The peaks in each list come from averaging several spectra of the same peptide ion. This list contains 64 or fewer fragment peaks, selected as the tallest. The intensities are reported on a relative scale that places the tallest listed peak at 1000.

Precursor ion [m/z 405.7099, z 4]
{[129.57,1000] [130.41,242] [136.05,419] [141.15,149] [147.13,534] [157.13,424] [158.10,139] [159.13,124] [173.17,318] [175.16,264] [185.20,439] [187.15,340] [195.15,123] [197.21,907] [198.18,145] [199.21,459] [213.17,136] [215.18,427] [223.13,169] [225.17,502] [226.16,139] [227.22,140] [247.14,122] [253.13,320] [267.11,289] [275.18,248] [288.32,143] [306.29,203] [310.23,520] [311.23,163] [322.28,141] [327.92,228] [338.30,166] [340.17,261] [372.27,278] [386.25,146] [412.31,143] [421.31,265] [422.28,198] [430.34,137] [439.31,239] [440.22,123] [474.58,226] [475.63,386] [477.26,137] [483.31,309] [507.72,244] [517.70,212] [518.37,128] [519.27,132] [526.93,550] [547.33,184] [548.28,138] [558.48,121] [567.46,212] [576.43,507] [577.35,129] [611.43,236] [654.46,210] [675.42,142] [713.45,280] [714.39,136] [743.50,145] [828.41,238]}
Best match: ELLLVSHN(deam)HHEYK (very strong, 99%)
Modifications: deamidation on N8
Calculated monoisotopic mass: 1618.8104 Da
Bond coverage: 7 of 12
Ion assignments:
- 136.05: imm. Y
- 147.13: y1
- 215.18: a2
- 225.17: b2-H2O
- 310.23: y2
- 338.30: b3-H2O
- 421.31: y3-H2O
- 439.31: y3
- 483.31: y7²⁺
- 526.93: y8²⁺
- 576.43: y4 or y9²⁺
- 713.45: y5
- 714.39: y5 13C
- 828.41: y6

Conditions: Organism(s): Zea mays. Fragmentation: HCD. Fragment masses are of low resolution, good to about 0.5 m/z.